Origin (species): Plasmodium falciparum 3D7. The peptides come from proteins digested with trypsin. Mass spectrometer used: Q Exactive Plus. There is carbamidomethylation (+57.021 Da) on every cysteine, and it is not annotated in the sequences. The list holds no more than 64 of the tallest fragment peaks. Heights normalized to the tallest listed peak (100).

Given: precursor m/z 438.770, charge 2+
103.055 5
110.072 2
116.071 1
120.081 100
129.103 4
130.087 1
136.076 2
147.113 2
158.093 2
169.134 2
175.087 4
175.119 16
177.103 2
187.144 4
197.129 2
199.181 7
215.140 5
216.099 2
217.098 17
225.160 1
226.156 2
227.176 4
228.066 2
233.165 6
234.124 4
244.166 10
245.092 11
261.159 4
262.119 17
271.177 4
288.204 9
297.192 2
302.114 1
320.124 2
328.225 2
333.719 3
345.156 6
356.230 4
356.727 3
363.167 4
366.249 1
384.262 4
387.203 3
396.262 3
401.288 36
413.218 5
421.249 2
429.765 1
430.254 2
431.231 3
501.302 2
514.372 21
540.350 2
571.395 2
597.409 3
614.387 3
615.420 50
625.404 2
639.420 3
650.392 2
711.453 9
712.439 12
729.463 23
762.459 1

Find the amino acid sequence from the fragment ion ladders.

Given a precursor m/z of 438.770 and a charge of 2+, the neutral mass equals 875.525 Da.

y series from the C-terminal end, starting value H2O + H+ (19.018):
y1 175.119: +156.101 = R
y2 288.204: +113.085 = L/I
y3 401.288: +113.084 = L/I
y4 514.372: +113.084 = L/I
y5 615.420: +101.048 = T
y6 729.463: +114.043 = N
Beyond the last y ion, up to the whole peptide (MH+): 147.07 = F

The b series is read from the N-terminus and starts from a proton (1.007):
b2 262.119: +261.112 = a gap that may be F + N (this step gives no order)
b3 363.167: +101.048 = T

We match the spectrum to FNTILIR, calculated mass 875.523 Da. The masses do not tell L from I, so that choice is not read from the ladders.

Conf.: confident
Interpreted peaks: 175.119 is y1, 288.204 is y2, 401.288 is y3, 514.372 is y4, 615.420 is y5, 729.463 is y6, 262.119 is b2, 363.167 is b3, 158.093 is y1-NH3, 271.177 is y2-NH3, 384.262 is y3-NH3, 597.409 is y5-H2O, 711.453 is y6-H2O, 712.439 is y6-NH3, 356.230 is y6-H2O 2+, 245.092 is b2-NH3, 345.156 is b3-H2O, 234.124 is a2, 429.765 is precursor-H2O 2+, 430.254 is precursor-NH3 2+, 187.144 is internal TI-CO, 197.129 is internal TI-H2O, 199.181 is internal IL-CO, 215.140 is internal TI, 216.099 is internal NT, 227.176 is internal IL, 328.225 is internal TIL, 120.081 is F immonium